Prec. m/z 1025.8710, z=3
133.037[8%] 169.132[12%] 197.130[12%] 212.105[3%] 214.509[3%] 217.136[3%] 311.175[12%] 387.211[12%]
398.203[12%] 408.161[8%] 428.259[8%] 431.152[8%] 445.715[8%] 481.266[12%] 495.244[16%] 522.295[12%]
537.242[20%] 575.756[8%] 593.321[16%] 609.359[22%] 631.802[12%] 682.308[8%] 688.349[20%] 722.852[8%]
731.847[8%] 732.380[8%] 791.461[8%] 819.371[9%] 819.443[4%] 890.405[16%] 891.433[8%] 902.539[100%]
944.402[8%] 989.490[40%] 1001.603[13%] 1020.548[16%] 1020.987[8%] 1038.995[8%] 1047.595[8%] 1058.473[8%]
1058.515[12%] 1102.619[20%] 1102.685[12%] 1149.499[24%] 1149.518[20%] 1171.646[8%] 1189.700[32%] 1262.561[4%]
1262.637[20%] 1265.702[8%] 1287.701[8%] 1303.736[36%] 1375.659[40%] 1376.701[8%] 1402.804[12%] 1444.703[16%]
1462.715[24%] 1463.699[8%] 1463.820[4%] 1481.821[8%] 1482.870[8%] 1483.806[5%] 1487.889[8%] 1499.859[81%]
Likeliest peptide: AAADHAPNAAVC[Carbamidomethyl]IISNPVNSTVPIVAEVFK
Assignment confidence: confident
Modifications: carbamidomethylation on C12 | Mass error: +1.7 ppm | Share of listed intensity explained: 64% | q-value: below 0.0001 | Measured neutral mass: 3074.591 Da
Ions assigned:
y3++: 197.130
PN internal: 212.105
NPV internal: 311.175
C[Carbamidomethyl]II internal: 387.211
SNPV internal: 398.203
b10++: 445.715
b11++: 495.244
y4: 522.295
b6: 537.242
y5: 593.321
b13++: 631.802
b14++: 688.349
b15-H2O++: 722.852
b15++: 731.847
b9: 819.371
b10: 890.405
y8: 902.539
b11: 989.490
y9: 1001.603
b12: 1149.518
y11: 1189.700
y12: 1303.736
b14: 1375.659
y13: 1402.804
b15-H2O: 1444.703
b15: 1462.715
y14-H2O: 1481.821
y14: 1499.859

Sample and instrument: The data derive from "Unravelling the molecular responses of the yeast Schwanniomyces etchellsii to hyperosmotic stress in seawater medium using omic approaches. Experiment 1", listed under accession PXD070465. Digested with trypsin. The instrument in this experiment was TripleTOF 6600+.